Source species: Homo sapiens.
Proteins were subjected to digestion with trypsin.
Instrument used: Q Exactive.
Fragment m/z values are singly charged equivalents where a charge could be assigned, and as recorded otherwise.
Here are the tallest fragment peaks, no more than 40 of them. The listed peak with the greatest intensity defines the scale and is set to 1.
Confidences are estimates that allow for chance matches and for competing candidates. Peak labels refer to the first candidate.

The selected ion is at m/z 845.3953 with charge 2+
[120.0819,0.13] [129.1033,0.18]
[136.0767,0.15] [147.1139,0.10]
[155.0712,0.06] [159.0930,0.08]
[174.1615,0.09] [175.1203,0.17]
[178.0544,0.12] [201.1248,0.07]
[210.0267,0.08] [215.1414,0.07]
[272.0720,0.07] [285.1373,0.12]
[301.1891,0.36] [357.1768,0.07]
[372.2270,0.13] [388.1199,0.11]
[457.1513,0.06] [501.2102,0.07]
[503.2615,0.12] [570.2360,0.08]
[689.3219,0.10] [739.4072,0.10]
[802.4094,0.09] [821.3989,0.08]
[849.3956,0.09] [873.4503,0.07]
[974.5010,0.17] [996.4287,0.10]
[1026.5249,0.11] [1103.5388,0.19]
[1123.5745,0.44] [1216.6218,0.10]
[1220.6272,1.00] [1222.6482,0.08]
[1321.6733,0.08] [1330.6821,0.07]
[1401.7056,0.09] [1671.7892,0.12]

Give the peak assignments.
[(175.1203, "y_1"), (503.2615, "y_4"), (689.3219, "y_6"), (802.4094, "y_7"), (873.4503, "y_8"), (974.5010, "y_9"), (1103.5388, "y_10"), (1216.6218, "y_11"), (1330.6821, "y_12"), (1401.7056, "y_13"), (272.0720, "b_2-NH3"), (457.1513, "b_4-NH3"), (570.2360, "b_5-NH3"), (357.1768, "internal-NLE")]

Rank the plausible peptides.
QC(+57.02)ANLETAIADAEQR
Confidence: confident, 99%